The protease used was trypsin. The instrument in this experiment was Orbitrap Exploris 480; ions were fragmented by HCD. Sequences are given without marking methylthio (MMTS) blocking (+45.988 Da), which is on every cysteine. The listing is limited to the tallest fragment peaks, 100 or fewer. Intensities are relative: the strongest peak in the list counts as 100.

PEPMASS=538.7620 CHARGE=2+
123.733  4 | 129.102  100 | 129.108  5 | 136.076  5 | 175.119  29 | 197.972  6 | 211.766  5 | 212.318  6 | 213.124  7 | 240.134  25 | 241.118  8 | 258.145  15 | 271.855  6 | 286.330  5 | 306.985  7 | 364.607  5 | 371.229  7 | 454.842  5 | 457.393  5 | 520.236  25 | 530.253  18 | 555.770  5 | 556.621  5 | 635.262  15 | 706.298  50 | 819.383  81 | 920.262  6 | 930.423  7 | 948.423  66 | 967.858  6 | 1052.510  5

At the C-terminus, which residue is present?
R, that is, arginine.

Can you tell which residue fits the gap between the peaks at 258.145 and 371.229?
Gap 113.084: leucine or isoleucine (L/I), residue mass 113.084.

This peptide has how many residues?
The peptide is 9 residues long.

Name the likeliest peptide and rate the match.
KEIADETDR
Match confidence: 0.99

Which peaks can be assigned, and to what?
| m/z | ion |
|---|---|
| 175.119 | y1 |
| 213.124 | b4-17^2 |
| 240.134 | b2-18 |
| 241.118 | b2-17 |
| 258.145 | b2 |
| 371.229 | b3 |
| 520.236 | y4 |
| 530.253 | precursor-17^2 |
| 635.262 | y5 |
| 706.298 | y6 |
| 819.383 | y7 |
| 930.423 | y8-18 |
| 948.423 | y8 |

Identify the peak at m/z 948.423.
The peak at m/z 948.423 is y8: the last 8 residues (EIADETDR), charge 1+.

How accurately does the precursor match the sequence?
Using the theoretical m/z of 538.7646, one obtains an error of -4.8 ppm.

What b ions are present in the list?
b2 and b3.